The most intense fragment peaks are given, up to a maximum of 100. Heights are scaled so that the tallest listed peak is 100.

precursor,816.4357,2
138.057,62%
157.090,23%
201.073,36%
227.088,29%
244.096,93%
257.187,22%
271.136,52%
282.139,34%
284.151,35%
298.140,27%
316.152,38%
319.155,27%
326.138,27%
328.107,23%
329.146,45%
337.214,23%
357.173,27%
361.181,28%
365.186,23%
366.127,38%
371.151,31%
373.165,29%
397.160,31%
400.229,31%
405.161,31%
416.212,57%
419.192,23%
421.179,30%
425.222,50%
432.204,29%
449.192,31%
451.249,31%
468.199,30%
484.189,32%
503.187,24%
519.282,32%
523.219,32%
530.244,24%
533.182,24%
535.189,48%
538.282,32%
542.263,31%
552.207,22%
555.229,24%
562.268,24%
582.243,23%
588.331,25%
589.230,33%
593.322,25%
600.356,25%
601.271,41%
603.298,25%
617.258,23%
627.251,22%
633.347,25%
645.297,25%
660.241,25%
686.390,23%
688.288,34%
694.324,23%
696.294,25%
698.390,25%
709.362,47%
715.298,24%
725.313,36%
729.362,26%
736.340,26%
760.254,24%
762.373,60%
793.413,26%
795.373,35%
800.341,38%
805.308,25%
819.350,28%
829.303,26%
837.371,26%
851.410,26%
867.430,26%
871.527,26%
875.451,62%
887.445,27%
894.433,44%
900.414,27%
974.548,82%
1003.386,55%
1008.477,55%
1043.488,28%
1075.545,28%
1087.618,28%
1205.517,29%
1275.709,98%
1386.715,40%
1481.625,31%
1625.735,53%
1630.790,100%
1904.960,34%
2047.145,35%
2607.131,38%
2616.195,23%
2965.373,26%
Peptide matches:
* DGAISTIVLRGSTDNL 99%
Cleavages seen: 8 of 15
Protein: T-complex protein 1 subunit theta (CCT8, P50990)
Location: 369-384
Protein's organism: Homo sapiens
Stretches of unproven order: D1-A3, S5-T6, R10-T13, N15-L16
Labelled peaks: 244.10 (b3); 357.17 (b4); 361.18 (y3); 589.23 (y6-NH3); 686.39 (y13-NH3(2+)); 762.37 (y7); 875.45 (y8); 974.55 (y9); 1087.62 (y10); 1275.71 (y12); 1386.72 (b14)

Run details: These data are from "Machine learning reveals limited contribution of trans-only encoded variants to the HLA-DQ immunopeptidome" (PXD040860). Sampled organism(s): Homo sapiens. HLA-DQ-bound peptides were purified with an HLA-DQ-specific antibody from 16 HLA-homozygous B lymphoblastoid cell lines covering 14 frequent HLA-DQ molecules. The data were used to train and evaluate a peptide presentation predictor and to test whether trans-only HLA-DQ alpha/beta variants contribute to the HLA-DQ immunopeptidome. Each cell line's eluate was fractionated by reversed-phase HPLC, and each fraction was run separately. Conditions of this sample: run type: fraction series; strain: IHW09013; material: HLA-homozygous B lymphoblastoid cells; medium: RPMI with 15% fetal bovine serum and sodium pyruvate; extract: HLA-DQ-bound peptides (SPVL3 antibody affinity eluate); fraction: RP-HPLC fraction 22. Digestion enzyme: none used. Acquisition was done on TripleTOF 5600.